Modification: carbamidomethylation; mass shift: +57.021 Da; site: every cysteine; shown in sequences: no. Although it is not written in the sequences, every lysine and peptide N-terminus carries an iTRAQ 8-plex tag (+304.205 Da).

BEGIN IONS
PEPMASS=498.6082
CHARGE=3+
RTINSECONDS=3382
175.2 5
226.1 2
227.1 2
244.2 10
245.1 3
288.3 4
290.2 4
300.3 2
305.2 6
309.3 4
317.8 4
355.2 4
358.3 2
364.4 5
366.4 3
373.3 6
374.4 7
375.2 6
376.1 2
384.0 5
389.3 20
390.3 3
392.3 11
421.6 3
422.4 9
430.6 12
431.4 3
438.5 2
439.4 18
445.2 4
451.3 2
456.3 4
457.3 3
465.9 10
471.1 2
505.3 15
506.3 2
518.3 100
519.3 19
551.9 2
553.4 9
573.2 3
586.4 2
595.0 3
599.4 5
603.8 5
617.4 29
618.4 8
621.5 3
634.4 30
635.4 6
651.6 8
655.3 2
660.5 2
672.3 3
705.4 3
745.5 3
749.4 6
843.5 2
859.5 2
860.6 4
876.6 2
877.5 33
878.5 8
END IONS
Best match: SLEDQVETLR (prob. 0.99)
Mods: only the fixed ones
Precursor error: -0.8 ppm
Backbone bonds with an ion: 9 of 9
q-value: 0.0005
Protein match: Glucosidase 2 subunit beta (Prkcsh, F7EM53)
Position in protein: 167-176
Precursor neutral mass: 1492.803 Da
Order not shown by the fragments: none
Explained peaks: 175.2 y1, 288.3 y2, 309.3 y5^2, 373.3 y6^2, 389.3 y3, 390.3 y3 isotope, 392.3 b1, 430.6 y7^2 or b5-H2O^2, 439.4 b5^2, 505.3 b2, 506.3 b2 isotope, 518.3 y4, 519.3 y4 isotope, 551.9 y9^2, 553.4 b7^2, 617.4 y5, 618.4 y5 isotope, 634.4 b3, 635.4 b3 isotope, 745.5 y6, 749.4 b4, 859.5 b5-H2O, 877.5 b5, 878.5 b5 isotope

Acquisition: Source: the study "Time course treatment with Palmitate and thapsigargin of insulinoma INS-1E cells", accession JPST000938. organism=Rattus rattus. Sample conditions: material: INS-1E insulinoma cells; strain: INS-1E. The protein sample was treated with trypsin for digestion. Fragmentation was carried out by CID, with LTQ Orbitrap Velos as the instrument. Low-resolution MS/MS; allow 0.5 m/z on fragment masses.